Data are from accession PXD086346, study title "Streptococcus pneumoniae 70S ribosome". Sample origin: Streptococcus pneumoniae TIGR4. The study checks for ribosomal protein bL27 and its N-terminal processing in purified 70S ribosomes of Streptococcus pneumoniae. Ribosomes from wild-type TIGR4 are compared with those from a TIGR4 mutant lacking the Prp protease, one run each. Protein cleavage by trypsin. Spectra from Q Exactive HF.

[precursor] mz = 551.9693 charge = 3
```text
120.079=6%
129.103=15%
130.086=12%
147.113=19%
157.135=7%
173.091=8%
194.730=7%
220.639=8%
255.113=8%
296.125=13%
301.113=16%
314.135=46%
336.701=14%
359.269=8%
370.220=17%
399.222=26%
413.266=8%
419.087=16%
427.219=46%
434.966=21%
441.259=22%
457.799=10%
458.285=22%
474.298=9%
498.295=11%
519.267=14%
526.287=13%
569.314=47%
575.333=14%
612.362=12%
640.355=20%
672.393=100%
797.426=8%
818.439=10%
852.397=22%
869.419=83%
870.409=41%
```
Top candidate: RVNAQANDIPTDLVK, confident
Mods: none
Chemical formula: C70H120N22O24
Theoretical neutral mass: 1652.8846 Da
Intensity explained: 71%
Bonds covered: 10 of 14
Protein match: Penicillin-binding protein 1A (ponA, Q04707)
Position in protein: 71-85
Organism: Streptococcus pneumoniae
Precursor neutral mass: 1652.886 Da
Stretches of unproven order: R1-N3, N7-D8, L13-V14
Peak assignments:
672.393 y6
869.419 b8
569.314 b5
427.219 internal-DIPT
314.135 internal-PTD
441.259 b4
852.397 b8-NH3
640.355 b6
147.113 y1
370.220 b3
301.113 internal-AND
129.103 y1-H2O
336.701 y6²⁺
575.333 y5
296.125 internal-PTD-H2O
526.287 internal-PTDLV
612.362 a6
130.086 y1-NH3
474.298 y4
359.269 y3
120.079 b2-NH3²⁺